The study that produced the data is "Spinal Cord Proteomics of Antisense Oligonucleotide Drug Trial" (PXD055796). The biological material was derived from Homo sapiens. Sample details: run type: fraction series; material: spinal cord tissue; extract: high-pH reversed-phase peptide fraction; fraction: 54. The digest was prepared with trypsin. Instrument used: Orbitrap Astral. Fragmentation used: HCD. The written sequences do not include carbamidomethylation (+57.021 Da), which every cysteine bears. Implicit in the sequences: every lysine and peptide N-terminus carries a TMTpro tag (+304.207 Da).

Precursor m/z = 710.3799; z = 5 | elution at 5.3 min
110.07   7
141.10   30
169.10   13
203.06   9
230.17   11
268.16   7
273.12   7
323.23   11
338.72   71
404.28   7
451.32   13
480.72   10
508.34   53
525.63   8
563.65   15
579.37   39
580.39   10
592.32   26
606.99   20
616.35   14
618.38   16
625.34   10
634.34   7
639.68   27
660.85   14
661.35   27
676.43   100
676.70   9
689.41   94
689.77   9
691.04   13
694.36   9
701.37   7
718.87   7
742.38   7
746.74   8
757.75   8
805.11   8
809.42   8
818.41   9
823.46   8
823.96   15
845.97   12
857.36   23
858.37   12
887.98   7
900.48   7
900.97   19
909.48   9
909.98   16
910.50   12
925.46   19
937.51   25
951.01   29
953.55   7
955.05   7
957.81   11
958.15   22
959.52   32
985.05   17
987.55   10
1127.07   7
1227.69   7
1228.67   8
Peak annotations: 451.32 -> y1 +K, 508.34 -> y2 +G, 579.37 -> y3 +A, 676.43 -> y4 +P, 338.72 -> y4++, 563.65 -> b9+++, 909.48 -> b10++ +E, 639.68 -> b11+++ +V, 691.04 -> b13+++ +PG, 757.75 -> b15+++ +LS, 958.15 -> b21+++, 987.55 -> y7-H2O, 900.48 -> b10-H2O++, 900.97 -> b10-NH3++, 268.16 -> internal-PGL, 273.12 -> internal-SGQ, 110.07 -> H immonium, 909.98 -> b10++ isotope
Top candidate: R(+0.98)AEHQDKVDEVPGLSGQSDDVPAGK [medium, 70%] / RAEHQ(+0.98)DKVDEVPGLSGQSDDVPAGK [very low, 15%] / another sequence or form [very low, 15%]
The site of the modification is ambiguous.
Protein's organism: Homo sapiens